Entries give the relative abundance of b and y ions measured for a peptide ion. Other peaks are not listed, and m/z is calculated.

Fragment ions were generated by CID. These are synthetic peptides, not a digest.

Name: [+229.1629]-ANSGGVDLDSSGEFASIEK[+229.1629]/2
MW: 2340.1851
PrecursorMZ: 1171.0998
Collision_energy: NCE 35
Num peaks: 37
376.276 14 y1
415.250 7 b2
502.282 6 b3
505.318 17 y2
559.304 6 b4
616.325 8 b5
618.402 7 y3
699.851 1 y11++
705.434 22 y4
715.394 15 b6
776.472 14 y5
813.907 3 y13++
830.421 90 b7
920.462 2 y16++
923.540 23 y6
943.505 12 b8
1052.583 3 y7
1058.532 100 b9
1109.604 15 y8
1145.564 6 b10
1196.636 11 y9
1232.596 5 b11
1283.668 97 y10
1289.617 3 b12
1398.695 16 y11
1418.660 16 b13
1511.779 63 y12
1565.728 10 b14
1626.806 16 y13
1636.765 14 b15
1723.797 5 b16
1725.874 3 y14
1782.896 4 y15
1836.881 6 b17
1839.917 9 y16
1926.949 7 y17
1965.924 15 b18

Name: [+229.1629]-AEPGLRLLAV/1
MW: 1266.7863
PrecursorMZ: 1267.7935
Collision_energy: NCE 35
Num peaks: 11
430.250 5 b2
571.393 1 y5
584.324 1 b4
684.477 1 y6
697.408 3 b5
838.551 100 y8
853.509 8 b6
966.593 2 b7
967.594 2 y9
1079.677 4 b8
1150.715 10 b9

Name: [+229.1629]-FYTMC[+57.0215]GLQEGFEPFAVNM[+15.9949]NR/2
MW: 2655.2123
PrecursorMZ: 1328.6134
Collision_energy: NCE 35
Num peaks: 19
540.302 11 b2
641.350 11 b3
772.390 16 b4
932.421 16 b5
964.467 32 y8
989.442 11 b6
1093.510 16 y9
1102.526 26 b7
1230.585 26 b8
1240.578 11 y10
1297.599 100 y11
1359.627 26 b9
1416.649 11 b10
1426.642 11 y12
1554.701 11 y13
1563.717 16 b11
1692.760 47 b12
1724.806 5 y15
1936.881 5 b14

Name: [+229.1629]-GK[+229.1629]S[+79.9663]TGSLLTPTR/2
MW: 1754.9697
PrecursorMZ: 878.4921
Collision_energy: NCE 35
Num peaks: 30
276.167 3 y2
287.192 3 b1
350.721 1 y6++
373.219 60 y3
394.237 3 y7++
473.272 23 y9++
474.267 73 y4
556.771 1 y10++
585.320 9 b7++
587.351 32 y5
641.862 7 b8++
644.450 33 b2
692.386 39 b9++
700.435 59 y6
735.400 11 y11++
740.912 5 b10++
787.467 30 y7
791.436 39 b11++
811.448 100 b3
844.489 48 y8
912.496 7 b4
945.536 93 y9
969.517 7 b5
1056.549 7 b6
1112.535 13 y10
1169.633 10 b7
1282.717 64 b8
1383.765 10 b9
1469.793 2 y11
1581.865 15 b11

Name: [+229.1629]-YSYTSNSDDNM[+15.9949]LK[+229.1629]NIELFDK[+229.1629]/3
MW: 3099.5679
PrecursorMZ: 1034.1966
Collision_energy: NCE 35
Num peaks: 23
376.276 71 y1
491.303 14 y2
638.371 14 y3
732.945 14 y8++
744.377 14 b4
751.455 43 y4
863.005 14 y10++
880.498 29 y5
920.026 57 y11++
945.452 71 b6
977.540 71 y12++
993.582 43 y6
997.482 14 b13++
1054.504 14 b14++
1078.569 29 y14++
1107.625 29 y7
1111.046 29 b15++
1147.510 71 b8
1175.567 29 b16++
1232.109 29 b17++
1262.537 86 b9
1354.678 29 y19++
1363.157 100 b19++

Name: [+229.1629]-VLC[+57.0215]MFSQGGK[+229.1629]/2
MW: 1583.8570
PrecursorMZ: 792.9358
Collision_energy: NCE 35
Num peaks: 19
329.239 51 b1
376.276 15 y1
433.297 20 y2
442.323 44 b2
490.319 57 y3
602.353 55 b3
618.377 28 y4
628.820 1 y9++
705.409 89 y5
733.394 46 b4
852.478 76 y6
880.462 52 b5
967.494 27 b6
983.518 53 y7
1095.553 24 b7
1143.549 73 y8
1152.574 15 b8
1209.596 11 b9
1256.633 100 y9

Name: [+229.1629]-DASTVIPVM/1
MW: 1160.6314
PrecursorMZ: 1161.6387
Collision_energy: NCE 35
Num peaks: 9
345.197 1 b1
416.234 1 b2
503.266 3 b3
604.314 11 b4
659.380 2 y6
703.382 42 b5
816.466 100 b6
913.519 2 b7
1012.588 14 b8

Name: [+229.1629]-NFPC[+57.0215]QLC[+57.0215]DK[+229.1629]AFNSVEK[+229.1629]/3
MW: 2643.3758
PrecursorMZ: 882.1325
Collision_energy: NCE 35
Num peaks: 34
344.213 17 b1
346.213 1 y4++
376.276 24 y1
476.769 1 y6++
491.282 23 b2
505.318 12 y2
512.287 2 y7++
588.334 2 b3
604.387 9 y3
690.916 84 y8++
691.419 65 y4
748.365 12 b4
805.462 20 y5
811.415 22 b9++
828.445 22 y10++
846.934 16 b10++
884.987 2 y11++
920.468 18 b11++
949.016 4 y12++
952.530 19 y6
977.489 25 b12++
989.508 9 b6
1021.005 11 b13++
1023.567 15 y7
1029.032 8 y13++
1070.540 8 b14++
1077.558 100 y14++
1135.061 17 b15++
1149.538 5 b7
1151.092 17 y15++
1264.565 46 b8
1380.825 5 y8
1495.852 1 y9
1655.883 2 y10